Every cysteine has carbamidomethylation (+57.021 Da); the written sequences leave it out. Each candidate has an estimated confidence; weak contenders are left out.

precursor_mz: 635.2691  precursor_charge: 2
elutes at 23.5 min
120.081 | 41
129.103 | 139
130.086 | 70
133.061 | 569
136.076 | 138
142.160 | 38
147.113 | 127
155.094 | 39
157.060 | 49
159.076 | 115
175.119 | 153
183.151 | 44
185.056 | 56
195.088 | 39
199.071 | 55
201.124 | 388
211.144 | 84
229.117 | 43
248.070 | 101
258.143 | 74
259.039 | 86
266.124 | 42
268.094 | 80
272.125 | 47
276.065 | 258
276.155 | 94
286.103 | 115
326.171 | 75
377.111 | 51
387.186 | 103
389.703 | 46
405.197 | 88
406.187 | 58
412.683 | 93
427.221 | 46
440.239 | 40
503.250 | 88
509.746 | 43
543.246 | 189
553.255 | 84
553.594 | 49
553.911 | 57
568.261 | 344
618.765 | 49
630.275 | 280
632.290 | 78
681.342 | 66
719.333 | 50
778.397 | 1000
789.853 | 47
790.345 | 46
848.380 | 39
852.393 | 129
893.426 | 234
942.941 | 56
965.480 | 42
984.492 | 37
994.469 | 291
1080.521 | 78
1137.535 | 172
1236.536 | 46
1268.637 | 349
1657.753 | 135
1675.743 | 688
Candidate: DCTDPLYEEK
Estimated probability: 99%
Competing matches: none found
Modified residues: only the fixed ones | Molecular formula: C53H80N12O22S | Monoisotopic mass: 1268.5231 Da | Mass error: +0.4 ppm | Source protein: Thrombospondin type-1 domain-containing protein 7A (THSD7A, Q9UPZ6) | Position in protein: 813-822 | Taxon: Homo sapiens
Peaks accounted for:
120.081 | 41 <unassigned>
129.103 | 139 <y1-H2O>
130.086 | 70 <y1-NH3>
133.061 | 569 <unassigned>
136.076 | 138 <imm(Y)>
142.160 | 38 <unassigned>
147.113 | 127 <y1>
155.094 | 39 <unassigned>
157.060 | 49 <unassigned>
159.076 | 115 <unassigned>
175.119 | 153 <unassigned>
183.151 | 44 <unassigned>
185.056 | 56 <unassigned>
195.088 | 39 <unassigned>
199.071 | 55 <unassigned>
201.124 | 388 <unassigned>
211.144 | 84 <unassigned>
229.117 | 43 <unassigned>
248.070 | 101 <a2>
258.143 | 74 <y2-H2O>
259.039 | 86 <unassigned>
266.124 | 42 <unassigned>
268.094 | 80 <unassigned>
272.125 | 47 <unassigned>
276.065 | 258 <b2>
276.155 | 94 <y2>
286.103 | 115 <unassigned>
326.171 | 75 <internal DPL>
377.111 | 51 <b3>
387.186 | 103 <y3-H2O>
389.703 | 46 <y6^2+>
405.197 | 88 <y3>
406.187 | 58 <unassigned>
412.683 | 93 <unassigned>
427.221 | 46 <internal TDPL>
440.239 | 40 <unassigned>
503.250 | 88 <internal PLYE>
509.746 | 43 <unassigned>
543.246 | 189 <unassigned>
553.255 | 84 <unassigned>
553.594 | 49 <unassigned>
553.911 | 57 <unassigned>
568.261 | 344 <y4>
618.765 | 49 <unassigned>
630.275 | 280 <unassigned>
632.290 | 78 <internal PLYEE>
681.342 | 66 <y5>
719.333 | 50 <unassigned>
778.397 | 1000 <y6>
789.853 | 47 <unassigned>
790.345 | 46 <unassigned>
848.380 | 39 <unassigned>
852.393 | 129 <unassigned>
893.426 | 234 <y7>
942.941 | 56 <unassigned>
965.480 | 42 <unassigned>
984.492 | 37 <unassigned>
994.469 | 291 <y8>
1080.521 | 78 <unassigned>
1137.535 | 172 <unassigned>
1236.536 | 46 <unassigned>
1268.637 | 349 <unassigned>
1657.753 | 135 <unassigned>
1675.743 | 688 <unassigned>

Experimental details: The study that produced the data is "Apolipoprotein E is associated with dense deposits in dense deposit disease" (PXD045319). The material is from Homo sapiens. Digestion: trypsin.